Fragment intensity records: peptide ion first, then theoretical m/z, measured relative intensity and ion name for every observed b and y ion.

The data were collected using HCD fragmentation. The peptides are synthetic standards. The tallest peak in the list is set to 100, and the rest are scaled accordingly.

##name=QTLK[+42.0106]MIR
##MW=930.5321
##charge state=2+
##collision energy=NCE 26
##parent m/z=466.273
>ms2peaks
{175.119, 39} "y1"
{230.114, 8} "b2"
{288.203, 36} "y2"
{295.178, 17} "y4^2+"
{343.198, 11} "b3"
{351.720, 29} "y5^2+"
{419.243, 100} "y3"
{589.349, 63} "y4"
{702.433, 48} "y5"
{803.481, 12} "y6"
END

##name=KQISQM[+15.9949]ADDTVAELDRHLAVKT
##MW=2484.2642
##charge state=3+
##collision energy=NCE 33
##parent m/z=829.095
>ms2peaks
{120.066, 3} "y1"
{248.160, 100} "y2"
{257.161, 28} "b2"
{347.229, 22} "y3"
{366.689, 6} "b6^2+"
{370.245, 47} "b3"
{412.759, 11} "y7^2+"
{418.266, 19} "y4"
{457.277, 11} "b4"
{517.235, 6} "b9^2+"
{531.350, 8} "y5"
{567.758, 17} "b10^2+"
{585.336, 11} "b5"
{591.336, 3} "y10^2+"
{626.854, 8} "y11^2+"
{726.912, 8} "y13^2+"
{732.371, 11} "b6"
{784.426, 8} "y14^2+"
{803.408, 6} "b7"
{824.510, 14} "y7"
{841.939, 6} "y15^2+"
{877.458, 17} "y16^2+"
{909.439, 14} "b16^2+"
{918.435, 8} "b8"
{939.537, 11} "y8"
{950.975, 11} "y17^2+"
{977.968, 42} "b17^2+"
{1015.005, 11} "y18^2+"
{1033.462, 14} "b9"
{1034.510, 22} "b18^2+"
{1052.621, 14} "y9"
{1058.521, 25} "y19^2+"
{1070.029, 31} "b19^2+"
{1115.063, 19} "y20^2+"
{1119.563, 31} "b20^2+"
{1179.092, 6} "y21^2+"
{1181.664, 11} "y10"
{1252.701, 19} "y11"
END

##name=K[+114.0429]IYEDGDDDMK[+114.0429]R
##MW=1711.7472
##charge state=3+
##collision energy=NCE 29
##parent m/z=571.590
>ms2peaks
{175.119, 62} "y1"
{356.229, 80} "b2"
{389.679, 42} "y5^2+"
{417.257, 69} "y2"
{447.193, 28} "y6^2+"
{475.703, 20} "y7^2+"
{519.293, 51} "b3"
{533.217, 39} "y8^2+"
{548.297, 88} "y3"
{648.335, 32} "b4"
{663.324, 97} "y4"
{679.270, 57} "y10^2+"
{763.362, 55} "b5"
{778.351, 100} "y5"
{820.384, 21} "b6"
{893.378, 32} "y6"
{935.411, 21} "b7"
{950.400, 24} "y7"
{1065.427, 50} "y8"
{1165.464, 18} "b9"
{1194.469, 25} "y9"
END

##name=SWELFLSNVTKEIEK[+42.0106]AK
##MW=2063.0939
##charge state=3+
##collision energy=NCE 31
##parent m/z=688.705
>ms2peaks
{147.113, 4} "y1"
{218.150, 5} "y2"
{274.119, 61} "b2"
{388.255, 7} "y3"
{403.161, 24} "b3"
{494.787, 1} "y8^2+"
{516.245, 4} "b4"
{517.298, 6} "y4"
{601.343, 6} "y10^2+"
{630.382, 7} "y5"
{644.859, 30} "y11^2+"
{701.401, 34} "y12^2+"
{759.425, 12} "y6"
{774.935, 68} "y13^2+"
{831.477, 57} "y14^2+"
{887.520, 17} "y7"
{895.999, 100} "y15^2+"
{988.567, 26} "y8"
{1087.636, 6} "y9"
{1201.679, 6} "y10"
{1288.711, 16} "y11"
{1401.795, 4} "y12"
END

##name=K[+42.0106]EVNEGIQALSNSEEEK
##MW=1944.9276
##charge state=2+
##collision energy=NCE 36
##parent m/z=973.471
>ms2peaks
{147.113, 10} "y1"
{276.155, 15} "y2"
{300.155, 100} "b2"
{399.224, 33} "b3"
{405.198, 10} "y3"
{513.267, 6} "b4"
{534.241, 8} "y4"
{621.273, 30} "y5"
{642.309, 14} "b5"
{735.316, 23} "y6"
{812.415, 2} "b7"
{822.348, 59} "y7"
{935.432, 31} "y8"
{1006.469, 32} "y9"
{1134.527, 19} "y10"
{1247.611, 4} "y11"
{1304.633, 22} "y12"
{1433.675, 3} "y13"
END

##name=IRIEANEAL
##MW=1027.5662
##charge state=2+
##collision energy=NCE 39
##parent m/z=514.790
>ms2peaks
{132.102, 47} "y1"
{203.139, 16} "y2"
{256.663, 2} "b4^2+"
{270.192, 9} "b2"
{349.203, 3} "b6^2+"
{383.277, 4} "b3"
{413.725, 6} "b7^2+"
{512.319, 28} "b4"
{583.356, 30} "b5"
{697.399, 90} "b6"
{826.442, 100} "b7"
{897.479, 11} "b8"
END

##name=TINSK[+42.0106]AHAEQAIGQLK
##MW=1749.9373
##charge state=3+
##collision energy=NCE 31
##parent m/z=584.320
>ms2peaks
{147.113, 4} "y1"
{215.139, 13} "b2"
{260.197, 5} "y2"
{329.182, 1} "b3"
{388.255, 1} "y3"
{445.277, 9} "y4"
{547.801, 6} "y10^2+"
{558.361, 4} "y5"
{583.320, 4} "y11^2+"
{629.398, 4} "y6"
{668.373, 8} "y12^2+"
{711.889, 20} "y13^2+"
{757.457, 3} "y7"
{768.910, 100} "y14^2+"
{825.452, 3} "y15^2+"
{886.499, 5} "y8"
{957.536, 8} "y9"
{1094.595, 10} "y10"
{1165.632, 6} "y11"
END

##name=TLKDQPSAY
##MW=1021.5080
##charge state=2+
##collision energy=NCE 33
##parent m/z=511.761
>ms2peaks
{182.081, 100} "y1"
{215.139, 19} "b2"
{253.118, 35} "y2"
{293.663, 2} "b5^2+"
{340.150, 4} "y3"
{342.190, 3} "b6^2+"
{343.234, 3} "b3"
{385.706, 7} "b7^2+"
{421.224, 2} "b8^2+"
{437.203, 26} "y4"
{458.261, 7} "b4"
{565.262, 2} "y5"
{586.320, 43} "b5"
{683.372, 2} "b6"
{770.404, 15} "b7"
{808.384, 47} "y7"
{841.441, 19} "b8"
{921.468, 5} "y8"
END

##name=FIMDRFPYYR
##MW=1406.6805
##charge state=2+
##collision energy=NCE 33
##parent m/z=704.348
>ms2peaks
{175.119, 59} "y1"
{261.160, 20} "b2"
{338.182, 5} "y2"
{451.238, 100} "y6^2+"
{501.246, 3} "y3"
{508.751, 4} "y7^2+"
{574.271, 7} "y8^2+"
{598.298, 27} "y4"
{630.813, 3} "y9^2+"
{663.328, 14} "b5"
{745.367, 26} "y5"
{810.397, 9} "b6"
{1070.513, 14} "b8"
{1233.576, 16} "b9"
END

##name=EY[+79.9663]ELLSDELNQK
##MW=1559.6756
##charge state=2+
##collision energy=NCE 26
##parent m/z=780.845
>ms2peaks
{147.113, 6} "y1"
{275.171, 6} "y2"
{373.080, 12} "b2"
{389.214, 12} "y3"
{502.122, 24} "b3"
{502.298, 7} "y4"
{615.206, 23} "b4"
{631.341, 13} "y5"
{728.290, 11} "b5"
{746.368, 22} "y6"
{833.400, 100} "y7"
{946.484, 52} "y8"
{1059.568, 13} "y9"
{1188.611, 10} "y10"
END

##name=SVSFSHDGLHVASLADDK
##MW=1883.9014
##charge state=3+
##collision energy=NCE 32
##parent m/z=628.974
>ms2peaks
{147.113, 32} "y1"
{187.108, 40} "b2"
{189.087, 5} "y3^2+"
{262.140, 56} "y2"
{274.140, 11} "b3"
{377.167, 13} "y3"
{409.716, 3} "y8^2+"
{448.204, 18} "y4"
{478.246, 11} "y9^2+"
{534.249, 30} "b10^2+"
{561.288, 10} "y5"
{563.299, 7} "y11^2+"
{583.783, 5} "b11^2+"
{619.302, 11} "b12^2+"
{620.812, 10} "y12^2+"
{648.320, 27} "y6"
{662.818, 7} "b13^2+"
{689.341, 20} "y13^2+"
{719.357, 100} "y7"
{732.857, 32} "y14^2+"
{760.326, 4} "b7"
{806.392, 16} "y15^2+"
{812.392, 11} "b16^2+"
{818.425, 29} "y8"
{849.908, 68} "y16^2+"
{869.905, 3} "b17^2+"
{930.432, 17} "b9"
{955.484, 11} "y9"
{1067.490, 6} "b10"
{1125.590, 8} "y11"
{1166.559, 2} "b11"
{1240.617, 11} "y12"
END

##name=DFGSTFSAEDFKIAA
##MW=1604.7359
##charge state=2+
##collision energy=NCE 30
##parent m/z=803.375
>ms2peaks
{161.092, 37} "y2"
{263.103, 100} "b2"
{274.176, 11} "y3"
{320.124, 74} "b3"
{402.271, 39} "y4"
{407.156, 23} "b4"
{508.204, 10} "b5"
{549.340, 18} "y5"
{549.777, 1} "y10^2+"
{655.272, 11} "b6"
{664.366, 11} "y6"
{742.304, 5} "b7"
{793.409, 11} "y7"
{813.341, 3} "b8"
{864.446, 13} "y8"
{942.384, 6} "b9"
{951.478, 25} "y9"
{1057.411, 4} "b10"
{1098.547, 17} "y10"
{1199.594, 10} "y11"
{1204.479, 5} "b11"
{1286.626, 4} "y12"
{1332.574, 2} "b12"
{1343.648, 10} "y13"
{1445.658, 4} "b13"
END

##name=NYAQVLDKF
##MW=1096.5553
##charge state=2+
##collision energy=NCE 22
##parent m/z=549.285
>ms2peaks
{166.086, 19} "y1"
{278.114, 53} "b2"
{294.181, 10} "y2"
{349.151, 22} "b3"
{409.208, 14} "y3"
{466.745, 5} "b8^2+"
{477.209, 9} "b4"
{492.263, 7} "y8^2+"
{522.292, 17} "y4"
{576.278, 12} "b5"
{621.361, 17} "y5"
{689.362, 8} "b6"
{749.419, 26} "y6"
{804.389, 8} "b7"
{820.456, 100} "y7"
{932.484, 8} "b8"
{983.520, 4} "y8"
END

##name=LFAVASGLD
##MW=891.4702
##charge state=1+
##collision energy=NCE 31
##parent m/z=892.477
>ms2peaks
{247.129, 6} "y2"
{261.160, 52} "b2"
{304.150, 5} "y3"
{332.197, 100} "b3"
{391.182, 7} "y4"
{431.265, 15} "b4"
{462.219, 9} "y5"
{502.302, 7} "b5"
{561.288, 2} "y6"
{589.334, 6} "b6"
{646.356, 11} "b7"
{759.440, 2} "b8"
END